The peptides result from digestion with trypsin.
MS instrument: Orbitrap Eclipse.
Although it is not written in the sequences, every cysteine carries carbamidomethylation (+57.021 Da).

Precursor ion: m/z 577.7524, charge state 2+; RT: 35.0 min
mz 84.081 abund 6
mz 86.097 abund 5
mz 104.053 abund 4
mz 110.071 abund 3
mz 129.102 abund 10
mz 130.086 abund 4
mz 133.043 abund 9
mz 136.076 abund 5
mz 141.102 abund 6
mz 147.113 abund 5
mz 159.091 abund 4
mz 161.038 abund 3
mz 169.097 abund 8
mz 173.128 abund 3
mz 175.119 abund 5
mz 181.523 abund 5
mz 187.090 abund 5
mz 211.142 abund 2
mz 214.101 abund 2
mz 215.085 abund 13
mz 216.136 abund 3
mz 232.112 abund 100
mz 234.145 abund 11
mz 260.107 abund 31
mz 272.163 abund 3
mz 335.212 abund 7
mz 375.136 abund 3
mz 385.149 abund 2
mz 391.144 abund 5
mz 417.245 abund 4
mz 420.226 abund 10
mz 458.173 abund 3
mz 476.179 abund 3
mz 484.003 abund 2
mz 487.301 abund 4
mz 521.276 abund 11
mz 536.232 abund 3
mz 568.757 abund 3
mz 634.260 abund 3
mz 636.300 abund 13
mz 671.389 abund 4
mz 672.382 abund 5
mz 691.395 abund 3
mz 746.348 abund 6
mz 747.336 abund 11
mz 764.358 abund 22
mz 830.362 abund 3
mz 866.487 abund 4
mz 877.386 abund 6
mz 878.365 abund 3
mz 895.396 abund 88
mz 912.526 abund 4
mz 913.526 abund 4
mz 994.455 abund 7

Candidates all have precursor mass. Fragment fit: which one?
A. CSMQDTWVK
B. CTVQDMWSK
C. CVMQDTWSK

CVMQDTWSK, choice C.

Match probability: 99%
Matched peaks: 232.112 = a2 | 895.396 = y7 | 260.107 = b2 | 764.358 = y6 | 636.300 = y5 | 747.336 = y6-NH3 | 521.276 = y4 | 234.145 = y2 | 129.102 = y1-H2O | 420.226 = y3 | 133.043 = a1 | 994.455 = y8 | 746.348 = y6-H2O | 84.081 = Imm-K-NH3 | 877.386 = y7-H2O | 391.144 = b3 | 147.113 = y1 | 104.053 = Imm-M | 130.086 = y1-NH3 | 159.091 = Imm-W | 476.179 = int. MQDT | 568.757 = parent-H2O++ | 375.136 = int. MQD | 216.136 = y2-H2O | 878.365 = y7-NH3